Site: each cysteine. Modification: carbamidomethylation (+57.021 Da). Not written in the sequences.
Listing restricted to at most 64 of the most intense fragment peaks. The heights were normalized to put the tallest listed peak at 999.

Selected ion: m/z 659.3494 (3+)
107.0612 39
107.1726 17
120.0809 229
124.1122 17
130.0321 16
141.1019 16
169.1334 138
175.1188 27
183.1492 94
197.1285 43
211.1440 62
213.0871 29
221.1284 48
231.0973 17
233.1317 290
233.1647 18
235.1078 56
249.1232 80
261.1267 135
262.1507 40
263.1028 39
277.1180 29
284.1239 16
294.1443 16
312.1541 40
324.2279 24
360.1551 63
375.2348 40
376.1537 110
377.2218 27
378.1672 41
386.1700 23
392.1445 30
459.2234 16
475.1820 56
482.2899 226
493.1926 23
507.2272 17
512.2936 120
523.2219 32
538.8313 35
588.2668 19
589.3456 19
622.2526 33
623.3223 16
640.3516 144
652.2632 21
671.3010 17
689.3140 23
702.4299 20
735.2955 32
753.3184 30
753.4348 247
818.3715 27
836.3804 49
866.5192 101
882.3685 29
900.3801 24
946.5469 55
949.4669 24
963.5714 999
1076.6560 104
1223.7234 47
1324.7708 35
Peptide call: M[Oxidation]LDFETFLPILQHISR (99%)
PTMs: oxidation on M1; Elemental formula: C91H142N22O25S; Calculated monoisotopic mass: 1975.0237 Da; Precursor error: +1.3 ppm; Bond coverage: 14 of 15; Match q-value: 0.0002; Protein: Myosin light chain 4 (MYL4, P12829); Protein's organism: Homo sapiens; Stretches of unproven order: M1-L2
Marked peaks: 120.0809: F immonium | 175.1188: y1 | 183.1492: LP-CO internal | 197.1285: b2-CH4SO | 211.1440: LP internal | 213.0871: ET-H2O internal | 221.1284: TF-CO internal | 231.0973: ET internal | 233.1317: a2 | 235.1078: DF-CO internal | 249.1232: TF internal | 261.1267: b2 | 262.1507: y2 | 263.1028: DF internal | 277.1180: FE internal | 312.1541: b3-CH4SO | 324.2279: LPI internal | 360.1551: FET-H2O internal | 375.2348: y3 | 376.1537: b3 | 377.2218: y6++ | 378.1672: FET internal | 392.1445: DFE internal | 459.2234: b4-CH4SO | 482.2899: y8++ | 493.1926: DFET internal | 512.2936: y4 | 523.2219: b4 | 538.8313: y9++ | 588.2668: b5-CH4SO | 589.3456: PILQH internal | 623.3223: y5-NH3 | 640.3516: y5 | 652.2632: b5 | 689.3140: b6-CH4SO | 702.4299: PILQHI internal | 735.2955: b6-H2O | 753.3184: b6 | 753.4348: y6 | 836.3804: b7-CH4SO | 866.5192: y7 | 882.3685: b7-H2O | 900.3801: b7 | 946.5469: y8-NH3 | 949.4669: b8-CH4SO | 963.5714: y8 | 1076.6560: y9 | 1223.7234: y10 | 1324.7708: y11

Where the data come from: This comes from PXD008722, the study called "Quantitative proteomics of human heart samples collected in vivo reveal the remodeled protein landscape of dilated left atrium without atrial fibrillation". Source organism: Homo sapiens. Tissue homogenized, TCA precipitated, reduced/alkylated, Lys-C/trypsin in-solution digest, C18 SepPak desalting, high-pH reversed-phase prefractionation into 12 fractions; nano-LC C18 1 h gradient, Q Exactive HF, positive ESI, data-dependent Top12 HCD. The sample: material: right atrium biopsy; clinical group: mitral valve regurgitation; fraction: 6. Digest: trypsin. Tandem mass spectra were obtained by HCD.